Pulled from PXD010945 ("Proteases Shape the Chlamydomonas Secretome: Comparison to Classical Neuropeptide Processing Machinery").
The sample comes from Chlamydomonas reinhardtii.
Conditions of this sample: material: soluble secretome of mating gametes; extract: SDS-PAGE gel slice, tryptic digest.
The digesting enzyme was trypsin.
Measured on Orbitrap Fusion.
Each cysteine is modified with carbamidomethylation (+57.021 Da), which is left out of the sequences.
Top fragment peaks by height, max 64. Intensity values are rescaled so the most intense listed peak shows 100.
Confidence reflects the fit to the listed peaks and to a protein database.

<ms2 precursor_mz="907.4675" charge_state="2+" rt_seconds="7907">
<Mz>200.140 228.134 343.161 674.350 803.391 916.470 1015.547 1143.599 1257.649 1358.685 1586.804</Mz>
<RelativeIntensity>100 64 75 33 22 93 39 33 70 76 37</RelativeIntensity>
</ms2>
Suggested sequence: NIDLTNQVLEAVEEAR (very high)
Mods: none | Theoretical neutral mass: 1812.9218 Da | Explained intensity: 100% | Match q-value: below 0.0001 | Protein: Cilia- and flagella-associated protein 36 (CHLRE_09g395250v5, A0A2K3DD80) | Taxon: Chlamydomonas reinhardtii | Observed mass: 1812.920 Da
Identified fragments: a2 at 200.14, y8 at 916.47, y12 at 1358.69, b3 at 343.16, y11 at 1257.65, b2 at 228.13, y9 at 1015.55, y14 at 1586.80, y10 at 1143.60, y6 at 674.35, y7 at 803.39